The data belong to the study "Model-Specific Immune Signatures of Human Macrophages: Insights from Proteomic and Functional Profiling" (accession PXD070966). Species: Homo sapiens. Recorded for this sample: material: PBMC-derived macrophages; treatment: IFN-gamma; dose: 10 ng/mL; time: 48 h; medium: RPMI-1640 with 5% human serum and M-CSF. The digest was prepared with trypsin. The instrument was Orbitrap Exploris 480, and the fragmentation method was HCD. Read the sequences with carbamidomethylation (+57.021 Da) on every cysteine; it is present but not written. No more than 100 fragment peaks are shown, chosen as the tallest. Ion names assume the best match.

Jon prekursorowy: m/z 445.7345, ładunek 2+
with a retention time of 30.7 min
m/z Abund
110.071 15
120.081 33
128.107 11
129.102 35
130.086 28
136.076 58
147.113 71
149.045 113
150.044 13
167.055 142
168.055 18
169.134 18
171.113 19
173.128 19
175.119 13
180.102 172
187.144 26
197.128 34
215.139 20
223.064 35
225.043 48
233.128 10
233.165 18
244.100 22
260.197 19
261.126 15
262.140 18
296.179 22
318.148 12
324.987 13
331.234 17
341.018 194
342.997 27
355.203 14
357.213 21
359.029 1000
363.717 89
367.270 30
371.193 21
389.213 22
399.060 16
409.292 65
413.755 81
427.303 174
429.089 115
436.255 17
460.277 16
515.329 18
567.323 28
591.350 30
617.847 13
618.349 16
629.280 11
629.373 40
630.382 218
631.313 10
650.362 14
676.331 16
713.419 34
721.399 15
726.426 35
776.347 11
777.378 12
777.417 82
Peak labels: y1 = 147.113, y1-18 = 129.102, b2-18 = 197.128, y1-17 = 130.086, a2 = 187.144, b2 = 215.139, y5 = 676.331, y6 = 777.378
Top hit: LTVDEWK (highly likely)
Modifications: none; Molecular formula: C41H63N9O13; Calculated monoisotopic mass: 889.4545 Da; Matched intensity: 7%; Bonds covered: 3 of 6; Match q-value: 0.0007; Protein match: Mitogen-activated protein kinase 13 (MAPK13, O15264); Location: 333-339; Species: Homo sapiens; Neutral mass: 889.454 Da; Residues whose order the peaks leave open: V3-W6